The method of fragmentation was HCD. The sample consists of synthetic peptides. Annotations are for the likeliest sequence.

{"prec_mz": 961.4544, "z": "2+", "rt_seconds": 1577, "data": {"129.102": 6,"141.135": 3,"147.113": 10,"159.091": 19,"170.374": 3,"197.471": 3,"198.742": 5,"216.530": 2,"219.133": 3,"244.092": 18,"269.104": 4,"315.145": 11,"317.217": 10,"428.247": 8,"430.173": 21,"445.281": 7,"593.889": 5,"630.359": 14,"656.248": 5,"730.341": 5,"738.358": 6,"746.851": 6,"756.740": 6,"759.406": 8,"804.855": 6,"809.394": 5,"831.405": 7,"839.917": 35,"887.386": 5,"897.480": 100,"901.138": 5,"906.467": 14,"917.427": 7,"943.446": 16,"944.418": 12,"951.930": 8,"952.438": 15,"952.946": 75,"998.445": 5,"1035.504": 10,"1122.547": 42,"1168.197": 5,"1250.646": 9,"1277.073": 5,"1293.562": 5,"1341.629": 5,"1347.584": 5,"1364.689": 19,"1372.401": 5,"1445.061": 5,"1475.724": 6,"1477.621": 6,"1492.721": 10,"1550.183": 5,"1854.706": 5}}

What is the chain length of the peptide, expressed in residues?
Number of residues: 16.

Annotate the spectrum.
* 147.11 = y1
* 317.22 = y3
* 445.28 = y4
* 630.36 = y6
* 759.41 = y7
* 906.47 = y8
* 1035.50 = y9
* 1122.55 = y10
* 1250.65 = y11
* 1364.69 = y12
* 1492.72 = y13
* 839.92 = y14^2
* 244.09 = b2
* 430.17 = b3
* 887.39 = b7
* 1477.62 = b12
* 129.10 = y1-18
* 428.25 = y4-17
* 1475.72 = y13-17
* 738.36 = y13-17^2
* 831.41 = y14-17^2
* 998.45 = b8-18
* 952.44 = parent-18^2
* 952.95 = parent-17^2
* 315.15 = internal WQ
* 159.09 = immonium W

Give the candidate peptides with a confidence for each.
NEWQNKSEFEGQQGLK
Chance of being right: 99%
Alternatives: none in contention

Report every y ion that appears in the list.
y1, y3, y4, y6, y7, y8, y9, y10, y11, y12, y13 and y14.

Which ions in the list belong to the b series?
b2, b3, b7 and b12.